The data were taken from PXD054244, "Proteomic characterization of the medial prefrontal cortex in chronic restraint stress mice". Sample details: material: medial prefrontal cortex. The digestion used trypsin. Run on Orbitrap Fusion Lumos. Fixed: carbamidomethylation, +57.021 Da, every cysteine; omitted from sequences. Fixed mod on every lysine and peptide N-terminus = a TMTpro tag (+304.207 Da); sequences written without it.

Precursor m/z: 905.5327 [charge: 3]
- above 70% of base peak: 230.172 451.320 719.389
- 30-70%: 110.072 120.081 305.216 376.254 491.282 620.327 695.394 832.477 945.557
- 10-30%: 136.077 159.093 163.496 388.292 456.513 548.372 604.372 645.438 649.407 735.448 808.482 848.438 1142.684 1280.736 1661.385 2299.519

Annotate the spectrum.
305.22: tag ion; 376.25: b1; 451.32: y1; 491.28: b2; 604.37: b3; 649.41: y6++; 695.39: y3; 719.39: b4; 808.48: y4; 832.48: b5; 945.56: b6

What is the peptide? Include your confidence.
  ADIDLLTEEIGKLEDK, very high